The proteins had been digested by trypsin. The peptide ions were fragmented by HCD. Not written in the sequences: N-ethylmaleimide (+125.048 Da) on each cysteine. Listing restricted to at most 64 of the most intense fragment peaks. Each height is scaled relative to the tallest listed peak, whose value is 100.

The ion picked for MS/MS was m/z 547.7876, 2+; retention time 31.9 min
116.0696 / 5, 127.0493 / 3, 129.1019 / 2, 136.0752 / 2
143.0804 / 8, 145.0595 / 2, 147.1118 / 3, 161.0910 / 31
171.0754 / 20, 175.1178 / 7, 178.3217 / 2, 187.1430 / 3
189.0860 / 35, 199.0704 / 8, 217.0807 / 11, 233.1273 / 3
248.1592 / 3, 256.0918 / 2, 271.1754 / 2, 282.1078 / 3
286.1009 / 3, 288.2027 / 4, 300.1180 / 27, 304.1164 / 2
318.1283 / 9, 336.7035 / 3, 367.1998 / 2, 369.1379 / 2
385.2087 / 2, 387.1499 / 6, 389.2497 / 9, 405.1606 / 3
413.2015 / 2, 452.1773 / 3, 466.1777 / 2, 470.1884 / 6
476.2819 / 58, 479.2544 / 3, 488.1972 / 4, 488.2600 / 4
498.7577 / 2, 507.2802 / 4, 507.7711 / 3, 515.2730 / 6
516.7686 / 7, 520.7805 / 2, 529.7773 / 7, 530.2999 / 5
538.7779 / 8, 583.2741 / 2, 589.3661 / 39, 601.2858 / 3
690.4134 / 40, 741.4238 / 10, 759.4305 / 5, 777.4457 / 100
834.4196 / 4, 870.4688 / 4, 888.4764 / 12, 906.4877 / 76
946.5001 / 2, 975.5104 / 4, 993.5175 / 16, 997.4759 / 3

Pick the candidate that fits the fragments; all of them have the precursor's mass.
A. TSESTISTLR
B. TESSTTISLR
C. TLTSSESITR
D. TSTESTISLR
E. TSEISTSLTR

Final answer: A, TSESTISTLR. Matching b and y ions: 12 for A, 8 for B, 4 for C, 6 for D and 8 for E.

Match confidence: very strong
Labelled peaks:
161.0910  a2
171.0754  b2-H2O
175.1178  y1
189.0860  b2
199.0704  SE-H2O internal
217.0807  SE internal
271.1754  y2-NH3
288.2027  y2
300.1180  b3-H2O
318.1283  b3
336.7035  y6-H2O(2+)
387.1499  b4-H2O
389.2497  y3
405.1606  b4
476.2819  y4
488.1972  b5-H2O
488.2600  y9-H2O(2+)
538.7779  prec-H2O(2+)
589.3661  y5
601.2858  b6-H2O
690.4134  y6
759.4305  y7-H2O
777.4457  y7
888.4764  y8-H2O
906.4877  y8
975.5104  y9-H2O
993.5175  y9